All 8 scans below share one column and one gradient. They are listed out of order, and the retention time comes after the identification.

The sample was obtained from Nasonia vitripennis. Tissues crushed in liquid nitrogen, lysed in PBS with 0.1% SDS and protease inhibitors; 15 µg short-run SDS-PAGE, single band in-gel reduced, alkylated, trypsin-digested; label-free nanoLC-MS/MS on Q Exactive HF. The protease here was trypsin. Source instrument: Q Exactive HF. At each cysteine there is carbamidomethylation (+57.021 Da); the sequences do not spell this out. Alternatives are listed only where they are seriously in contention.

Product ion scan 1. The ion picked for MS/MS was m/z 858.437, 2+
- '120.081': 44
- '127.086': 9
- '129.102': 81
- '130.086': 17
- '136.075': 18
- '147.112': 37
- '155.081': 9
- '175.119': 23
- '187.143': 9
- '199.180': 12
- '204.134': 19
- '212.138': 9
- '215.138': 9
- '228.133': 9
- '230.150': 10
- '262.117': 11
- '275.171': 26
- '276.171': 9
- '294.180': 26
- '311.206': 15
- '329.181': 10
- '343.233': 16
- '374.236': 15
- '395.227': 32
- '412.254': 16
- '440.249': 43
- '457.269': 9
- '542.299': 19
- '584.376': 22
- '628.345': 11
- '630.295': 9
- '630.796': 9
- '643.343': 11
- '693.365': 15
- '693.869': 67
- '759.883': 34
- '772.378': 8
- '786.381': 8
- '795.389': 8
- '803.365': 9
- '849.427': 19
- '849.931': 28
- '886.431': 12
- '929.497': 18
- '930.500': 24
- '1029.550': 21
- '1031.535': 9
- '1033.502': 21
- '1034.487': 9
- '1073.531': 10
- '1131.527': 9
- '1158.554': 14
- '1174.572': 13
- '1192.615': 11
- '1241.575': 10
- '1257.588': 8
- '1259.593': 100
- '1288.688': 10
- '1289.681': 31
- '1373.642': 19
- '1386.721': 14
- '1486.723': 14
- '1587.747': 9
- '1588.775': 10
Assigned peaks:
147.112  y1
294.180  y2
395.227  y3
542.299  y4
643.343  y5
772.378  y6
886.431  y7
1033.502  y8
1259.593  y10
630.295  y10 2+
1373.642  y11
1486.723  y12
1587.747  y13
230.150  b2
343.233  b3
457.269  b4
1073.531  b9
1174.572  b10
129.102  y1-H2O
130.086  y1-NH3
276.171  y2-H2O
1241.575  y10-H2O
212.138  b2-H2O
440.249  b4-NH3
849.427  p-H2O 2+
849.931  p-NH3 2+
187.143  int. TL-CO
215.138  int. TL
228.133  int. LN
262.117  int. FN
120.081  imm(F)
630.796  y10 2+ M+1
Proposed sequence: KTLNPEFNETFTFK
Certainty: confident, 99%
Likely co-fragmented peptide: IGTGPPYVSEEPIVAGK [z=2] - y2 204.134, y3 275.171, b4 329.181, y4 374.236, y6 584.376, y9 929.497
tR = 58.9 min

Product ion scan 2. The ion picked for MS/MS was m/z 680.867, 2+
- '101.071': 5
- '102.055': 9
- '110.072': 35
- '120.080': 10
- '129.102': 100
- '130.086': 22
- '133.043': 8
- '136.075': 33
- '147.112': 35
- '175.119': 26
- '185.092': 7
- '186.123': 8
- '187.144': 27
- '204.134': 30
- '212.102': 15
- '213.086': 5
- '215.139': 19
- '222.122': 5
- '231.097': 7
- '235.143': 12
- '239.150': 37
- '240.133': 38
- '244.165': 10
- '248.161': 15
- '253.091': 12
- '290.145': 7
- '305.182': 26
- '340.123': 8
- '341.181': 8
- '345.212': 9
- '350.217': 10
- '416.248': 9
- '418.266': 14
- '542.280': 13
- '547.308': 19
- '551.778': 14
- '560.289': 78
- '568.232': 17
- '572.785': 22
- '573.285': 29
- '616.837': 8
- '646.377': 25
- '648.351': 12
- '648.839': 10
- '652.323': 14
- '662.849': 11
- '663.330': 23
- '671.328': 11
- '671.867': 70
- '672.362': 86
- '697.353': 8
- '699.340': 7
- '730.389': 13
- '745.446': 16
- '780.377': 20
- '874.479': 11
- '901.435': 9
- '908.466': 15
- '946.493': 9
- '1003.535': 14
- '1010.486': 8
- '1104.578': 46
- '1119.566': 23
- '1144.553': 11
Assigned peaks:
147.112  y1
204.134  y2
305.182  y3
418.266  y4
547.308  y5
646.377  y6
745.446  y7
874.479  y8
1003.535  y9
1104.578  y10
616.837  y11 2+
129.102  y1-H2O
130.086  y1-NH3
186.123  y2-H2O
239.150  b2-H2O
240.133  b2-NH3
341.181  b3-NH3
697.353  b6-H2O
101.071  a1
671.867  p-H2O 2+
672.362  p-NH3 2+
187.144  int. LT-CO
213.086  int. TE-H2O
215.139  int. LT
231.097  int. TE
102.055  imm(E)
Proposed sequence: QKTEEVVELTGK
Certainty: confident, 99%
tR = 28.7 min

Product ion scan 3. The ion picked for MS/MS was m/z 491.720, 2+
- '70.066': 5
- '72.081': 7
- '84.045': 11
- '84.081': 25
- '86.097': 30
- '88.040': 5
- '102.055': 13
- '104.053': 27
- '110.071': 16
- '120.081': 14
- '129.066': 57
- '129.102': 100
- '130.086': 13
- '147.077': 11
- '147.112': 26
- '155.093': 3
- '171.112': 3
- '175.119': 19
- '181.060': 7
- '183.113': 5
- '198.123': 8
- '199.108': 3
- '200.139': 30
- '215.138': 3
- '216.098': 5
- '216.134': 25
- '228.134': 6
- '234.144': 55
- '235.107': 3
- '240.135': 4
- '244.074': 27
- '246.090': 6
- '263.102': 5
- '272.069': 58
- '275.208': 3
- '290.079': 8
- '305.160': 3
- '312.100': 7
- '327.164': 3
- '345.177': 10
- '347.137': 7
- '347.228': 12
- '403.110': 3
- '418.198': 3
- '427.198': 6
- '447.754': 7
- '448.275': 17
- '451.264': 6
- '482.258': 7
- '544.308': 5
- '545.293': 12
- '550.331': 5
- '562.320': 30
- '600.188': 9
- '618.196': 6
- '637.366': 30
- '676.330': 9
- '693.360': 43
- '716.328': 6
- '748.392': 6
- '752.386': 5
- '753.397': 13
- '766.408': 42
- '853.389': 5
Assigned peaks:
147.112  y1
234.144  y2
347.228  y3
448.275  y4
562.320  y5
693.360  y6
853.389  y7
427.198  y7 2+
290.079  b2
129.102  y1-H2O
130.086  y1-NH3
216.134  y2-H2O
544.308  y5-H2O
545.293  y5-NH3
676.330  y6-NH3
272.069  b2-H2O
403.110  b3-H2O
618.196  b5-H2O
102.055  a1
215.138  int. TI
216.098  int. NT
246.090  int. MN
347.137  int. MNT
84.045  imm(E-H2O)
84.081  imm(K-NH3)
86.097  imm(L/I)
104.053  imm(M)
Proposed sequence: ECMNTISK
Certainty: confident, 99%
tR = 17.9 min

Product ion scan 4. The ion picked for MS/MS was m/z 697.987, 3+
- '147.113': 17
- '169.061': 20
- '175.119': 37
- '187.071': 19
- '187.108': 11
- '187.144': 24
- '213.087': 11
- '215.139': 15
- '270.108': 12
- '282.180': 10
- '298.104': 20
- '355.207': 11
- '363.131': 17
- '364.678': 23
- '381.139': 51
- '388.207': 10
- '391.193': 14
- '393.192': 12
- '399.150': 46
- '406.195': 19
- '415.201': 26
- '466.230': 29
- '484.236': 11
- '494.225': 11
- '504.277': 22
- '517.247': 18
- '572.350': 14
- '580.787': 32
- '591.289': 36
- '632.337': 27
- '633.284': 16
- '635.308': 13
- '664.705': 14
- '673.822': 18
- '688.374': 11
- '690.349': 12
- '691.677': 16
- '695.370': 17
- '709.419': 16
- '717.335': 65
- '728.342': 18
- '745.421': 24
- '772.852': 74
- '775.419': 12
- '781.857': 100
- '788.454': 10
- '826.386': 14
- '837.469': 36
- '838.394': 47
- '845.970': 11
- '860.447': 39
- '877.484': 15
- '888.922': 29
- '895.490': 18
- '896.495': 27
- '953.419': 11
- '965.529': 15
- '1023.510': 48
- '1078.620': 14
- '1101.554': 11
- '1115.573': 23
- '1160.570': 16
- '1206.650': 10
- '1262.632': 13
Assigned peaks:
175.119  y1
391.193  y3
504.277  y4
632.337  y5
745.421  y6
860.447  y7
1023.510  y8
1160.570  y9
580.787  y9 2+
673.822  y11 2+
717.335  y12 2+
781.857  y13 2+
838.394  y14 2+
888.922  y15 2+
187.071  b2
772.852  y13-H2O 2+
169.061  b2-H2O
298.104  b3-H2O
399.150  b4-H2O
187.144  int. TI-CO
215.139  int. TI
Proposed sequence: EGETIESGEHYDIQITDR
Certainty: confident, 99%
tR = 50.0 min

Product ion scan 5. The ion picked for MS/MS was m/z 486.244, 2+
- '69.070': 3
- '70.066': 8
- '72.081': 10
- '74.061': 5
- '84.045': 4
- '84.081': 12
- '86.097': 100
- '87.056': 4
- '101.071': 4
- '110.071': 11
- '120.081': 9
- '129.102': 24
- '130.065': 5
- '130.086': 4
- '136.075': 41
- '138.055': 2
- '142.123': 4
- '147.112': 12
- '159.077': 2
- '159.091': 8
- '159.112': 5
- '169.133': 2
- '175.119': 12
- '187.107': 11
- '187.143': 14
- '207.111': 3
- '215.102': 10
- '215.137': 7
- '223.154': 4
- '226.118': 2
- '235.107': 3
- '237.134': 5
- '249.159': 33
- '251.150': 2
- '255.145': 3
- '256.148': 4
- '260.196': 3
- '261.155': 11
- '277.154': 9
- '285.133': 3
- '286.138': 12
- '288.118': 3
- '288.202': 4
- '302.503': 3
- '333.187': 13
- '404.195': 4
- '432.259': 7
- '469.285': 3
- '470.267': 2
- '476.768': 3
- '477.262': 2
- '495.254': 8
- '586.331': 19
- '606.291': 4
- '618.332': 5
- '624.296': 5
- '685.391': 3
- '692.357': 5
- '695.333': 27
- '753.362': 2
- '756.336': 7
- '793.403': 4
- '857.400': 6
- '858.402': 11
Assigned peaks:
147.112  y1
261.155  y2
495.254  y4
624.296  y5
695.333  y6
858.402  y7
277.154  b2
129.102  y1-H2O
130.086  y1-NH3
606.291  y5-H2O
249.159  a2
207.111  int. YA-CO
235.107  int. YA
288.118  int. AES
84.045  imm(E-H2O)
84.081  imm(K-NH3)
86.097  imm(L/I)
87.056  imm(N)
120.081  imm(F)
136.075  imm(Y)
Proposed sequence: IYAESFNK
Certainty: confident, 99%
tR = 31.1 min

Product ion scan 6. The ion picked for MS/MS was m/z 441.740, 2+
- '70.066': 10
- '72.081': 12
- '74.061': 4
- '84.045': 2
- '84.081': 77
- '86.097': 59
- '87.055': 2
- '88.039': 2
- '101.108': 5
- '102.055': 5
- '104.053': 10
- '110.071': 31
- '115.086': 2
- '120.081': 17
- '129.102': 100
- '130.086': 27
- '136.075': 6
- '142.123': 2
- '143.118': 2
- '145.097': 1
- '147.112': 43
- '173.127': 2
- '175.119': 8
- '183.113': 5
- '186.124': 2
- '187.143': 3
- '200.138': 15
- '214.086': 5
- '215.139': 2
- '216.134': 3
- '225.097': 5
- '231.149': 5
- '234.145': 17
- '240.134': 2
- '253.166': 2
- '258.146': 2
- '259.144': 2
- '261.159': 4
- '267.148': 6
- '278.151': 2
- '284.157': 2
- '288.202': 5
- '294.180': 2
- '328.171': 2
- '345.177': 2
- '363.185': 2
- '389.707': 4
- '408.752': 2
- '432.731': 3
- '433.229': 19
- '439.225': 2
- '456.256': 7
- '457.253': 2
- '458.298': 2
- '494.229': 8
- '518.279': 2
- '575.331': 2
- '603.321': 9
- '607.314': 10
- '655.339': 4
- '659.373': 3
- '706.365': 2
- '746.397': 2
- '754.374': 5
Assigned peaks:
147.112  y1
234.145  y2
363.185  y3
494.229  y4
607.314  y5
754.374  y6
129.102  y1-H2O
130.086  y1-NH3
216.134  y2-H2O
345.177  y3-H2O
259.144  b2-NH3
101.108  a1
432.731  p-H2O 2+
433.229  p-NH3 2+
84.045  imm(E-H2O)
84.081  imm(K-NH3)
86.097  imm(L/I)
102.055  imm(E)
104.053  imm(M)
120.081  imm(F)
Proposed sequence: KFIMESK
Certainty: confident, 99%
tR = 20.8 min

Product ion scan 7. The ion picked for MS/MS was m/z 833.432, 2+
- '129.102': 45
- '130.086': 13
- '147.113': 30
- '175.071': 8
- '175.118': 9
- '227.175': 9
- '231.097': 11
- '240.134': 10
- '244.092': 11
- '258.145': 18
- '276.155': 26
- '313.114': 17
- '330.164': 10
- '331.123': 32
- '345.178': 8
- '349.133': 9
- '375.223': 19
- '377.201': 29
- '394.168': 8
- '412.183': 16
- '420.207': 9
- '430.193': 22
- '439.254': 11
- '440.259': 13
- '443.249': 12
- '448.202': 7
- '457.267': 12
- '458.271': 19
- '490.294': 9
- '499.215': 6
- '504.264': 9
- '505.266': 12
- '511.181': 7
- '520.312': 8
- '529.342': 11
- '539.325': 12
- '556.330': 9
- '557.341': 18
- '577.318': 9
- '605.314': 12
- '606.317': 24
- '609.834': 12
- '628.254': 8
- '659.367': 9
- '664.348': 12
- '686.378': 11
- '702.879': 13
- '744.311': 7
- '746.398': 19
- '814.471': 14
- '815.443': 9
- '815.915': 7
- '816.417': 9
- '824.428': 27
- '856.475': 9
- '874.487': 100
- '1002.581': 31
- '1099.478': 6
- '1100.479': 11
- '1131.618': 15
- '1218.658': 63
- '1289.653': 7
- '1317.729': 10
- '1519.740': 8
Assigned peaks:
147.113  y1
276.155  y2
377.201  y3
490.294  y4
577.318  y5
664.348  y6
874.487  y8
1002.581  y9
1131.618  y10
1218.658  y11
609.834  y11 2+
1317.729  y12
659.367  y12 2+
702.879  y13 2+
746.398  y14 2+
175.071  b2
349.133  b4
448.202  b5
1289.653  b13
1519.740  b15
129.102  y1-H2O
130.086  y1-NH3
258.145  y2-H2O
856.475  y8-H2O
244.092  b3-H2O
331.123  b4-H2O
430.193  b5-H2O
420.207  a5
824.428  p-H2O 2+
231.097  int. TE
345.178  int. SEK
Proposed sequence: SSSSVSEKPISSITEK
Certainty: confident, 99%
tR = 28.4 min

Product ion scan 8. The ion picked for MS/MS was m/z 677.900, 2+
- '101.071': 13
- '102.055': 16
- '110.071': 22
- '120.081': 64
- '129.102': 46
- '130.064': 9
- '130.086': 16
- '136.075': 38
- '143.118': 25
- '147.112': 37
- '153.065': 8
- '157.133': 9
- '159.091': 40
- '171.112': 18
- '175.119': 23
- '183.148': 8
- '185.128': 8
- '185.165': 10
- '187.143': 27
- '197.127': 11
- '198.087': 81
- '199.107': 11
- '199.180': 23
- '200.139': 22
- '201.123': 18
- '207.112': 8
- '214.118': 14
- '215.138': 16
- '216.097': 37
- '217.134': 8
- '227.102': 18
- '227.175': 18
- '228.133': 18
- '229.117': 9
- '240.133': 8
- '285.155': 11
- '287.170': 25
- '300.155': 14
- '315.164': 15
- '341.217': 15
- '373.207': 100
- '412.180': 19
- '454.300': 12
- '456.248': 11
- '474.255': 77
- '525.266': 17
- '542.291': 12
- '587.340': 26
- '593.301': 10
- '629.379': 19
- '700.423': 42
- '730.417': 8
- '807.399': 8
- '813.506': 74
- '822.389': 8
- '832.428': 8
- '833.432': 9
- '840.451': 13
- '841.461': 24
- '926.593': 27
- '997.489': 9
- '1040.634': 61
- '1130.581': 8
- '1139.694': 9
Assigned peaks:
147.112  y1
373.207  y3
474.255  y4
587.340  y5
700.423  y6
813.506  y7
926.593  y8
1040.634  y9
1139.694  y10
216.097  b3
315.164  b4
542.291  b6
129.102  y1-H2O
130.086  y1-NH3
456.248  y4-H2O
198.087  b3-H2O
412.180  b5-NH3
525.266  b6-NH3
287.170  a4
143.118  int. AV-CO
171.112  int. AV
187.143  int. IT-CO
197.127  int. IT-H2O
199.107  int. TP
199.180  int. IL-CO
200.139  int. NI-CO
214.118  int. VN
215.138  int. IT
227.102  int. PE
227.175  int. IL
228.133  int. NI
285.155  int. AVN
341.217  int. NIL
454.300  int. NILL
102.055  imm(E)
Proposed sequence: GSAVNILLITPEK
Certainty: confident, 99%
tR = 73.4 min